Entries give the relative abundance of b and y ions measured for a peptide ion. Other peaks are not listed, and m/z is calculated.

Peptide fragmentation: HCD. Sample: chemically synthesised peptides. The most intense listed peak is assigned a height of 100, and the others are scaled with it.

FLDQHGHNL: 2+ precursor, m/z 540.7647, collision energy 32
132.102 6 y1
246.145 16 y2
261.160 36 b2
376.187 14 b3
383.204 23 y3
410.688 24 y7(2+)
418.196 17 b7(2+)
440.225 30 y4
467.230 26 y8(2+)
475.217 15 b8(2+)
577.284 35 y5
641.304 6 b5
698.326 10 b6
705.343 9 y6
820.370 100 y7
835.385 15 b7
933.454 19 y8

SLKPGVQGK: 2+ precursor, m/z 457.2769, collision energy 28
147.113 12 y1
201.123 7 b2
204.134 6 y2
216.134 1 y4(2+)
293.171 2 y6(2+)
329.218 2 b3
332.193 3 y3
357.219 24 y7(2+)
488.283 4 y5
582.361 7 b6
585.336 100 y6
710.420 2 b7
713.430 15 y7
767.441 2 b8

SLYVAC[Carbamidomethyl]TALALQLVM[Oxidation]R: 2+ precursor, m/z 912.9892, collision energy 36
175.119 19 y1
201.123 58 b2
322.154 10 y2
364.187 100 b3
421.223 12 y3
463.255 14 b4
534.307 18 y4
662.365 17 y5
775.449 21 y6
846.487 26 y7
866.408 2 b8
959.571 20 y8
1030.608 16 y9
1131.655 14 y10
1291.686 14 y11
1362.723 15 y12
1461.792 4 y13

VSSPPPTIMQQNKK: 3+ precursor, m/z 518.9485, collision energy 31
147.113 14 y1
187.108 18 b2
275.208 2 y2
389.251 2 y3
517.309 3 y4
544.300 35 y9(2+)
592.826 100 y10(2+)
641.353 95 y11(2+)
645.368 5 y5
684.869 14 y12(2+)
728.385 6 y13(2+)
776.408 9 y6
889.492 5 y7
910.470 2 b9
990.540 2 y8
1087.593 17 y9
1184.646 26 y10

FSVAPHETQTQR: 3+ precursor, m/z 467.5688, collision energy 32
175.119 5 y1
303.178 2 y2
404.225 4 y3
450.220 66 y7(2+)
498.746 100 y8(2+)
499.241 32 b9(2+)
532.284 5 y4
534.265 22 y9(2+)
583.799 7 y10(2+)
627.315 19 y11(2+)
633.331 23 y5
762.374 38 y6
899.433 15 y7
996.486 21 y8
997.474 7 b9
1067.523 4 y9

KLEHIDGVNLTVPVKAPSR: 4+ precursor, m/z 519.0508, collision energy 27
279.672 5 y5(2+)
359.204 15 y3
368.703 20 b6(2+)
377.732 100 y7(2+)
397.214 15 b7(2+)
427.266 10 y8(2+)
430.241 20 y4
446.748 20 b8(2+)
477.790 20 y9(2+)
503.769 30 b9(2+)
508.288 35 b4
522.638 5 y15(3+)
534.332 25 y10(2+)
558.336 30 y5
560.311 20 b10(2+)
591.354 65 y11(2+)
610.835 25 b11(2+)
611.339 25 y17(3+)
649.034 20 y18(3+)
657.404 10 y6
660.370 10 b12(2+)
669.399 25 y13(2+)
726.912 35 y14(2+)
754.457 65 y7
793.420 5 b7
892.489 5 b8